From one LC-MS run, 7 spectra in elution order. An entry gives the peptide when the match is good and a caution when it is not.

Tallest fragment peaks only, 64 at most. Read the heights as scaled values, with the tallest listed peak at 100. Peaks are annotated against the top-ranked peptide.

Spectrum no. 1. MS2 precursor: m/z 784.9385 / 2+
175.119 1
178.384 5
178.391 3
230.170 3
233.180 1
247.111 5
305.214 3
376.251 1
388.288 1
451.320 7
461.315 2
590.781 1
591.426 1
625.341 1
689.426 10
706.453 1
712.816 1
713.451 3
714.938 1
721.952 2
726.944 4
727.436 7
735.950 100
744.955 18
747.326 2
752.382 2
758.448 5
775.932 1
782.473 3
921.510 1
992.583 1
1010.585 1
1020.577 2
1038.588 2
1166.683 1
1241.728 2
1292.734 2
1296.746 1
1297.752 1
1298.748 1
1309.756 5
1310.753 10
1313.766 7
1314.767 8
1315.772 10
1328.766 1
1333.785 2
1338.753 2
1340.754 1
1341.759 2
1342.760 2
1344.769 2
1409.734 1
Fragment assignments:
451.320	y1 +K[+304.2071]
713.451	y3 +YV
461.315	b1 +[+304.2071]-R
689.426	b3 +ID
782.473	y4-H3PO4
1010.585	y6-H3PO4
758.448	b4-H3PO4
921.510	b5-H3PO4
1020.577	b6-H3PO4
735.950	precursor-H3PO4^2
775.932	precursor-H2O^2
305.214	whole tag
Proposed sequence: [+304.2071]-RIDS[+79.9663]YVK[+304.2071]
Conf.: firm, 99%
Elemental formula: C55[13C]14H116N13[15N]4O21P
Intensity explained: 52%
Bonds covered: 4 of 6
Order taken from the database: I2-D3, Y5-V6

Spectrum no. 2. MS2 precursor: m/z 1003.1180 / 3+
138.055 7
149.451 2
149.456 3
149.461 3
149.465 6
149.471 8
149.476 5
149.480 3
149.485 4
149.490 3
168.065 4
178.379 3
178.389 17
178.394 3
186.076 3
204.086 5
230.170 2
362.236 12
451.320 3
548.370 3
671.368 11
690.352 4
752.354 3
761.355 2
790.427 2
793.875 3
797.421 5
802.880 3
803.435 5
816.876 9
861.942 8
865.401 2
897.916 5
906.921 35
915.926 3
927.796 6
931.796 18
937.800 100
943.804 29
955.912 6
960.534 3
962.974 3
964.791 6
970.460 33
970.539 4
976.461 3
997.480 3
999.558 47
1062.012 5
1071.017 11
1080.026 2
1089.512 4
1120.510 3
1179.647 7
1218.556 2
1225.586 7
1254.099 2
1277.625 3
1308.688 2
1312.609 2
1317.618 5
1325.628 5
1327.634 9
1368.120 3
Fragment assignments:
690.352	y8
803.435	y9 +L
999.558	y11 +PV
1277.625	y13 +PT[+79.9663]
362.236	b1 +[+304.2071]-G
671.368	b4 +PPD
1179.647	y13-H3PO4
1308.688	y14-H3PO4
797.421	y16-H3PO4^2
861.942	y17-H3PO4^2
962.974	y19-H3PO4^2
1089.512	b8-H3PO4
1218.556	b9-H3PO4
752.354	b11-H3PO4^2
816.876	b12-H3PO4^2
865.401	b13-H3PO4^2
955.912	b14-H3PO4^2
1368.120	b24-H3PO4^2
970.460	precursor-H3PO4^3
Proposed sequence: [+304.2071]-GPPDFS[+79.9663]SDEEREPT[+79.9663]PVLGSGASVGR
Conf.: good, 85%
Other possibilities: [+304.2071]-GPPDFSS[+79.9663]DEEREPT[+79.9663]PVLGSGASVGR [speculative, 10%]
The peaks do not settle the modification site.
Elemental formula: C115[13C]7H194N32[15N]2O50P2
Intensity explained: 32%
Bonds covered: 6 of 24
Order taken from the database: P2-D4, F5-E12, P13-T14, P15-V16, G18-R25

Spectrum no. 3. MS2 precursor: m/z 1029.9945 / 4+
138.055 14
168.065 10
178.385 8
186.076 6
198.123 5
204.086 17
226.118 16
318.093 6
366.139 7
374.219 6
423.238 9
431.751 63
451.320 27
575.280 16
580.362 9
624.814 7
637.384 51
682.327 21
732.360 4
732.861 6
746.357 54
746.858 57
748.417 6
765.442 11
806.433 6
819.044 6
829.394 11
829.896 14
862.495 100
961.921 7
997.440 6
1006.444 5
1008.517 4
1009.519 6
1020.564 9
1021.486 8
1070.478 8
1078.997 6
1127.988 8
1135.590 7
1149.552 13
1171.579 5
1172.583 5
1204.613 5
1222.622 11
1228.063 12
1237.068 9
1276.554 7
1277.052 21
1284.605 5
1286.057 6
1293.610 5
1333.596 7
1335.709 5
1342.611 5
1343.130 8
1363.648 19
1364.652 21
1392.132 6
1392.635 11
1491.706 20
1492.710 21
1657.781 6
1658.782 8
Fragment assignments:
451.320	y1 +K[+304.2071]
580.362	y2 +E
637.384	y3 +G
765.442	y4 +Q
862.495	y5 +P
431.751	y5^2
1020.564	y7 +GT
1135.590	y8 +D
1222.622	y9 +S
1335.709	y10 +I
806.433	b4
1149.552	b7 +PMD
575.280	b7^2
624.814	b8^2 +V
1363.648	b9 +D
682.327	b9^2
1491.706	b10 +Q
746.357	b10^2
748.417	y4-NH3
374.219	y4-H2O^2
423.238	y5-NH3^2
1204.613	y9-H2O
1657.781	b12-H3PO4
829.394	b12-H3PO4^2
1276.554	b20-H2O^2
1277.052	b20-NH3^2
198.123	int. QP-CO
226.118	int. QP
746.858	b10^2+i
829.896	b12-H3PO4^2+i
1364.652	b9+i
1492.710	b10+i
1658.782	b12-H3PO4+i
Proposed sequence: [+304.2071]-REESPMDVDQPS[+79.9663]PSAQDTQSIVISDGTPQGEK[+304.2071]
Conf.: fair, 80%
Other possibilities: other [speculative, 20%]

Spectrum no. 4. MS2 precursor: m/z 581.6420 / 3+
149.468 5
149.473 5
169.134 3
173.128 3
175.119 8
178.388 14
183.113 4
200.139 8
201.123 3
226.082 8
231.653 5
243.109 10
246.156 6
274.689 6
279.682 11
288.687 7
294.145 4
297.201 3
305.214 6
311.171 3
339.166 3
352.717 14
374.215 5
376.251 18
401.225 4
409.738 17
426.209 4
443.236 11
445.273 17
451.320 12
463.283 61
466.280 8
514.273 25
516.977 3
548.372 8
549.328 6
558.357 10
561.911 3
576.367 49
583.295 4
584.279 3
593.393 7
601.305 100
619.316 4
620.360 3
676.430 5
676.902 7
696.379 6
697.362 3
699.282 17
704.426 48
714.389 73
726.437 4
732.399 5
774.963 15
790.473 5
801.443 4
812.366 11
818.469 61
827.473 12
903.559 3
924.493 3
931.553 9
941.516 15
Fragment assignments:
175.119	y1 +R
246.156	y2 +A
374.215	y3 +Q
699.282	y6 +SAS[+79.9663]
812.366	y7 +L
584.279	y10^2 +QNL
376.251	b1 +[+304.2071]-A
463.283	b2 +S
576.367	b3 +L
704.426	b4 +Q
818.469	b5 +N
931.553	b6 +L
443.236	y4-H3PO4
514.273	y5-H3PO4
601.305	y6-H3PO4
714.389	y7-H3PO4
827.473	y8-H3PO4
941.516	y9-H3PO4
445.273	b2-H2O
558.357	b3-H2O
801.443	b5-NH3
548.372	a3
676.430	a4
790.473	a5
903.559	a6
173.128	int. SL-CO
183.113	int. SL-H2O
201.123	int. SL
243.109	int. QN
305.214	whole tag
Proposed sequence: [+304.2071]-ASLQNLLSAS[+79.9663]QAR
Conf.: firm, 98%
Elemental formula: C64[13C]7H125N20[15N]2O26P
Intensity explained: 74%
Bonds covered: 10 of 12
Order taken from the database: S8-S10

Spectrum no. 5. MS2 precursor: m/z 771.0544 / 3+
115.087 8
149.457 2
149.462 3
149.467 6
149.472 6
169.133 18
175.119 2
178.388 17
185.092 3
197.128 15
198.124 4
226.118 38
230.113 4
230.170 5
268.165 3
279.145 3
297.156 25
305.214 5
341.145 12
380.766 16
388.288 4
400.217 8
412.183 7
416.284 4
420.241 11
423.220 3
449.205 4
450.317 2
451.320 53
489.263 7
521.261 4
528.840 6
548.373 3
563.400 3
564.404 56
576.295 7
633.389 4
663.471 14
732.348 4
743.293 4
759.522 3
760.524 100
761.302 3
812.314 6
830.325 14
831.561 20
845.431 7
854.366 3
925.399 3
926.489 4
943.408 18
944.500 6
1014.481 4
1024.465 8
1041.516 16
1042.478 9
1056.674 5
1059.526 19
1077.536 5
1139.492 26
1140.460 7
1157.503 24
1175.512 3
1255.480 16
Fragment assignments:
451.320	y1 +K[+304.2071]
564.404	y2 +I
663.471	y3 +V
760.524	y4 +P
380.766	y4^2
831.561	y5 +A
416.284	y5^2
1056.674	y7 +PQ
528.840	y7^2
420.241	b1 +[+304.2071]-D
761.302	b4 +S[+79.9663]SS
1140.460	b7 +S[+79.9663]LV
1255.480	b8 +D
489.263	b2-H3PO4
576.295	b3-H3PO4
743.293	b4-H2O
830.325	b5-H3PO4
943.408	b6-H3PO4
1042.478	b7-H3PO4
1157.503	b8-H3PO4
169.133	int. PV-CO
197.128	int. PV
198.124	int. PQ-CO
226.118	int. PQ
268.165	int. APV
297.156	int. PQA
341.145	int. DPQ
412.183	int. DPQA
305.214	whole tag
Proposed sequence: [+304.2071]-DS[+79.9663]SSS[+79.9663]LVDPQAPVIK[+304.2071]
Conf.: tentative, 60%
Other possibilities: [+304.2071]-DS[+79.9663]SS[+79.9663]SLVDPQAPVIK[+304.2071] [speculative, 15%]; [+304.2071]-DSS[+79.9663]SS[+79.9663]LVDPQAPVIK[+304.2071] [speculative, 10%]; [+304.2071]-DSS[+79.9663]S[+79.9663]SLVDPQAPVIK[+304.2071] [speculative, 5%]
The peaks do not settle the modification site.

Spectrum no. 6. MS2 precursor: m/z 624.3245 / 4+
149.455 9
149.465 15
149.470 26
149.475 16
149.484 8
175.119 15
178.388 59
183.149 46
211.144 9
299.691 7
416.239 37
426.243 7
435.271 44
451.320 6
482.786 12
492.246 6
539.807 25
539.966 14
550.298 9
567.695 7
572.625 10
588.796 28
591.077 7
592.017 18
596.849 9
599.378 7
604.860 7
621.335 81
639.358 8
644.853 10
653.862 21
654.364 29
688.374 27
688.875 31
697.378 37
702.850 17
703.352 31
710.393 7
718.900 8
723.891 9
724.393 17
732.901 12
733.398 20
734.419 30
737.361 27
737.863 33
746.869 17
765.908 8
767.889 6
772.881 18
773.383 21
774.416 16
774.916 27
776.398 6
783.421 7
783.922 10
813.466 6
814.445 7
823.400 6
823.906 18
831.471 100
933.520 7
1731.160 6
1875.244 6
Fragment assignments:
175.119	y1 +R
435.271	y3 +LF
550.298	y4 +D
621.335	y5 +A
734.419	y6 +I
831.471	y7 +P
416.239	y7^2
299.691	b2^2 +[+304.2071]-HR
588.796	b7^2
702.850	b9^2 +LD
813.466	y7-H2O
814.445	y7-NH3
426.243	b5-H3PO4^2
482.786	b6-H3PO4^2
539.807	b7-H3PO4^2
653.862	b9-H3PO4^2
697.378	b10-H3PO4^2
737.361	b10-H2O^2
732.901	b11-H3PO4^2
772.881	b11-H2O^2
783.421	b12-H3PO4^2
823.400	b12-H2O^2
183.149	int. PI-CO
211.144	int. PI
654.364	b9-H3PO4^2+i
733.398	b11-H3PO4^2+i
737.863	b10-H2O^2+i
773.383	b11-H2O^2+i
783.922	b12-H3PO4^2+i
Proposed sequence: [+304.2071]-HRPSS[+79.9663]LNLDSATPIADLFR
Conf.: tentative, 55%
Other possibilities: [+304.2071]-HRPS[+79.9663]SLNLDSATPIADLFR [tentative, 40%]
The peaks do not settle the modification site.

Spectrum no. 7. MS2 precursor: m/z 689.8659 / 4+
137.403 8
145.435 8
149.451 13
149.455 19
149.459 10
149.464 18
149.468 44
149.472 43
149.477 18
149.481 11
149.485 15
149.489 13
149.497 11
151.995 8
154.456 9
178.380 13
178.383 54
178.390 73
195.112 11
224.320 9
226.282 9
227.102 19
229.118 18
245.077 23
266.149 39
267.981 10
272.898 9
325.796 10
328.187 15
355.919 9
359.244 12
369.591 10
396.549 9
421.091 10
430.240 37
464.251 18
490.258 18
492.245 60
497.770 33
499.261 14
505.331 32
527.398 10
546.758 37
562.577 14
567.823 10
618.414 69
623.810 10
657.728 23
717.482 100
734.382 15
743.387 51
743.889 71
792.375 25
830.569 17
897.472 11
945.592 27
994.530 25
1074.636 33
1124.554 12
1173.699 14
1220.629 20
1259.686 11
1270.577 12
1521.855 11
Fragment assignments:
430.240	y4
546.758	y10^2
792.375	y15^2
505.331	b2 +[+304.2071]-SL
618.414	b3 +L
717.482	b4 +V
830.569	b5 +L
945.592	b6 +D
1074.636	b7 +E
1173.699	b8 +V
499.261	y5-H3PO4
897.472	y9-H3PO4
994.530	y10-H3PO4
497.770	y10-H3PO4^2
1220.629	y12-H3PO4
743.387	y15-H3PO4^2
266.149	int. PPA
328.187	int. VLD
492.245	int. PPAPE
743.889	y15-H3PO4^2+i
Proposed sequence: [+304.2071]-SLLVLDEVPPAPEPPTSIS[+79.9663]PASR
Conf.: good, 95%
Elemental formula: C114[13C]7H200N27[15N]2O41P
Intensity explained: 50%
Bonds covered: 9 of 22
Order taken from the database: S1-L2, P9-E13, P14-S19, P20-R23

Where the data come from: Source species: Mus musculus. Sample conditions: strain: Collaborative Cross strains (mixed in multiplex); material: kidney; treatment: fasted 6 hours; extract: Fe-NTA phosphopeptide enrichment; multiplexed samples: male and female mice of 58 Collaborative Cross strains plus pooled reference. Protein cleavage by trypsin. The data were collected using HCD fragmentation.